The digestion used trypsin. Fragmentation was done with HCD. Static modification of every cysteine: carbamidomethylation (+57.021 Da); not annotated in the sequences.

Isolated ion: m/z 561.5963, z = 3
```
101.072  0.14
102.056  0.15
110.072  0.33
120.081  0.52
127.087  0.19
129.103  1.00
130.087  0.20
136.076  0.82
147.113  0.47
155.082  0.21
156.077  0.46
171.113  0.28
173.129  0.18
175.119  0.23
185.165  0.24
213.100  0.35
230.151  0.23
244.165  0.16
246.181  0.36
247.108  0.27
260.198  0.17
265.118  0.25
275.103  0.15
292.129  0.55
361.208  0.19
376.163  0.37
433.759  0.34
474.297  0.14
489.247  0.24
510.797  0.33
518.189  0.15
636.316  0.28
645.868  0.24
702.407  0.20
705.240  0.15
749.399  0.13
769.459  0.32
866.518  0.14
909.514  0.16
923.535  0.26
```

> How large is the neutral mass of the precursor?
1681.767 Da, from (m/z − 1.00728) × 3.

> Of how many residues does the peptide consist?
It contains 14 residues.

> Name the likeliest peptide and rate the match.
1. TKPSDEEM[Oxidation]LFIYGH (confidence 85%)
2. TKP[Oxidation]SDEEMLFIYGH (confidence 10%)

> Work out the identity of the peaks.
156.077,y1
213.100,y2
376.163,y3
489.247,y4
636.316,y5
749.399,y6
230.151,b2
705.240,internal PSDEEM[Oxidation]
102.056,immonium E
110.072,immonium H
120.081,immonium F
136.076,immonium Y

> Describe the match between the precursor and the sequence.
Calculated m/z 561.5959 implies an error of +0.8 ppm.

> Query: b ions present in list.
b2.

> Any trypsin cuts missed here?
The peptide contains none.

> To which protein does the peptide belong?
Acyl-CoA-binding protein (DBI, P07108), residues 18 to 31.